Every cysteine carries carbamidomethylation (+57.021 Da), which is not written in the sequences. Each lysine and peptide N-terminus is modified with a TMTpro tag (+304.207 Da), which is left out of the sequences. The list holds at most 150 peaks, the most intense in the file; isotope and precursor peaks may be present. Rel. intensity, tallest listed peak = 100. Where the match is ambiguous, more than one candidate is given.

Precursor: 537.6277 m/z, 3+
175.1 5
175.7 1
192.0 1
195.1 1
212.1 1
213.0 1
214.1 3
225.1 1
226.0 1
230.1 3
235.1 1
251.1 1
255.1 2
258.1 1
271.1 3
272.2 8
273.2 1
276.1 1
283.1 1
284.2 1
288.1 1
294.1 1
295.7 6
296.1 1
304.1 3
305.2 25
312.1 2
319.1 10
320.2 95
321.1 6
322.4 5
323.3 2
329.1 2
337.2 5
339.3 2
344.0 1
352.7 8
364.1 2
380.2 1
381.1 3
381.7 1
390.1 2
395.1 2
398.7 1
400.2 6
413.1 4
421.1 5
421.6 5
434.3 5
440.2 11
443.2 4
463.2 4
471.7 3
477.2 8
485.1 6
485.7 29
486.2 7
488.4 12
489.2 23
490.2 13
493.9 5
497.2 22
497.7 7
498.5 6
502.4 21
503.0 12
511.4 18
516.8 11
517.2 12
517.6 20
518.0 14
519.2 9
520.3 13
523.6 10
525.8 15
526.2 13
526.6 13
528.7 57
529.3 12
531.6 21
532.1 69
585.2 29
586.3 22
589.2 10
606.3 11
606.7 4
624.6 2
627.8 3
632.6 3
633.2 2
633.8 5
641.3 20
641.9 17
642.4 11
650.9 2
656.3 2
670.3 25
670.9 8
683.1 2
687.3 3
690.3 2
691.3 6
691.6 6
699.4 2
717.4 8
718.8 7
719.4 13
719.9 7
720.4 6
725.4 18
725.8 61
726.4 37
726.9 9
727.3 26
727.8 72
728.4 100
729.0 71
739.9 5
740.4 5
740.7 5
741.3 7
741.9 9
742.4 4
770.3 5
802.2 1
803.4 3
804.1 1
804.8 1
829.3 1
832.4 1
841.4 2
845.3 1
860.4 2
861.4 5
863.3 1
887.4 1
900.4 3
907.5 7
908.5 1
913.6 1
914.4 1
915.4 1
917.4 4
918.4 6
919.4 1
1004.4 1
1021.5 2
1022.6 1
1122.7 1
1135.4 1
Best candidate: ERNHEQLAGPR
Confidence: very strong
Mods: only the fixed ones | Mass error: +0.2 ppm | Bond coverage: 9 of 10 | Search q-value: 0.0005 | Organism: Streptomyces formicae | Residues the ladder does not order: Q6-L7
Ions assigned: 532.1 prec-H2O^3; 485.7 b_5^2; 670.3 b_9^2; 502.4 y_9-H2O^2; 641.3 y_6; 511.4 y_9^2; 641.9 b_8^2; 606.3 b_7^2; 589.2 y_10^2; 352.7 b_3^2; 272.2 y_2; 907.5 y_8; 400.2 y_4; 770.3 y_7; 434.3 b_1; 175.1 y_1; 1021.5 y_9; 329.1 y_3; 908.5 y_8 isotope; 1022.6 y_9 isotope

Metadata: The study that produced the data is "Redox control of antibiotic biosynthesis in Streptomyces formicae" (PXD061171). Sample origin: Streptomyces formicae. Sample details: material: whole-cell biomass; medium: SFM agar; time: 5 days growth. Digest: trypsin. Measured on Orbitrap Eclipse (CID). MS2 resolution: low (0.5 m/z tolerance).